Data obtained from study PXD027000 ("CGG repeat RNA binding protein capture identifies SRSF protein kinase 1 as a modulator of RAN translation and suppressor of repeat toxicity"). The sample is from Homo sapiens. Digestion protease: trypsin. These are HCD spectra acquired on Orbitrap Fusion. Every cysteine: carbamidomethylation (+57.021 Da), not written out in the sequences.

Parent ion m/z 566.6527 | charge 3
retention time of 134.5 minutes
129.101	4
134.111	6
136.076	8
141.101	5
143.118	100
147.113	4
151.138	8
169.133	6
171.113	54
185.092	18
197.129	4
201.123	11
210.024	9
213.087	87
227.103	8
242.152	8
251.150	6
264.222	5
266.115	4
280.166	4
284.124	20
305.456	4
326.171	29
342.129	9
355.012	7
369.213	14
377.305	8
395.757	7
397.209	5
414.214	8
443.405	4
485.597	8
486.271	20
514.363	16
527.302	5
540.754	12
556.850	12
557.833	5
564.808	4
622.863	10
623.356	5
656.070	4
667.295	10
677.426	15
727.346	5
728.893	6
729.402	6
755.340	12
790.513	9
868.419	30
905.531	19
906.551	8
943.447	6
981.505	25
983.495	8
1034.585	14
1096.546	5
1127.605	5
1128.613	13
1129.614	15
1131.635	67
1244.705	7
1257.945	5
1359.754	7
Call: GLAPDLPEDLYHLIK[Label:2H(4)] (99%)
Modifications: a SILAC label on K15
Precursor error: +1.5 ppm
Share of listed intensity explained: 69%
Backbone bonds with an ion: 13 of 14
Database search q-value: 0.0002
Protein: Small ribosomal subunit protein uS15 (RPS13, P62277)
Residues whose order the peaks leave open: G1-L2
Peak labels: 143.12 a2; 213.09 int PD; 1131.64 y9; 171.11 b2; 326.17 int PDL; 284.12 int APD; 486.27 y12(3+); 905.53 y7; 185.09 int PD-28; 514.36 y4; 677.43 y5; 1034.59 y8; 755.34 int PEDLYH; 667.30 int PDLPED; 622.86 y10(2+); 790.51 y6; 342.13 int PED; 151.14 y1; 136.08 imm. Y; 242.15 b3; 414.21 int LYH; 227.10 int PE; 377.31 y3; 395.76 y6(2+); 1244.71 y10; 1359.75 y11; 251.15 int HL; 134.11 y1-17; 728.89 y12(2+); 397.21 int LAPD; 264.22 y2